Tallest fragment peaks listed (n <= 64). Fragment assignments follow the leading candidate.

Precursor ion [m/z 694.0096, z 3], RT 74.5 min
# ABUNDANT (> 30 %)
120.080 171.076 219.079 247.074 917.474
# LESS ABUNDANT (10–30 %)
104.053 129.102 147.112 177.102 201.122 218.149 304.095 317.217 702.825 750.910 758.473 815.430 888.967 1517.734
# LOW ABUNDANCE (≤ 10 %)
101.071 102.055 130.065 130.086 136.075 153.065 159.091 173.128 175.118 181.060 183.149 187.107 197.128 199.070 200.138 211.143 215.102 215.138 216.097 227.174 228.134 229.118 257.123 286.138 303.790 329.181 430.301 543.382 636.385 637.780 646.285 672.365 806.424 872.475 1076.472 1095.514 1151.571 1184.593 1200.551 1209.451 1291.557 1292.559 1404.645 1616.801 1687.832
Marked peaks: 101.071 = immonium Q; 102.055 = immonium E; 104.053 = immonium M; 120.080 = immonium F; 129.102 = y1-H2O; 130.086 = y1-NH3; 147.112 = y1; 159.091 = immonium W; 200.138 = y2-H2O; 201.122 = y2-NH3; 216.097 = internal SQ; 218.149 = y2; 219.079 = a2; 227.174 = internal LI; 247.074 = b2; 304.095 = b3; 317.217 = y3; 329.181 = internal LSQ; 430.301 = y4; 543.382 = y5; 750.910 = y13^2+; 758.473 = y7; 806.424 = y14-H2O^2+; 815.430 = y14^2+; 888.967 = y15^2+; 917.474 = y16^2+; 1209.451 = b10
Suggested sequence: DMGFEDDRGWLSQLIVAK
How sure: high, 99%
Mods: none | Chemical formula: C92H142N24O29S | Intensity explained: 62% | Bonds covered: 11 of 17 | From protein: Sequestosome-1-like (LOC116290632, A0A6P8HLP8) | Protein positions: 378-395 | Order not fixed by the main ion series: D1-M2, D6-W10, S12-Q13

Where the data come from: This one is from Actinia fragacea. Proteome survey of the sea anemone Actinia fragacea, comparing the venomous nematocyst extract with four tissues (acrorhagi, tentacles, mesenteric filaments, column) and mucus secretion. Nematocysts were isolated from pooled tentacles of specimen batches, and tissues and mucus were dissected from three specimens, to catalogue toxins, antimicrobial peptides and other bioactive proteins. The sample: extract: SDT buffer protein extract, trypsin digest. The digesting enzyme was trypsin. MS2 spectra: HCD, acquired on Q Exactive HF.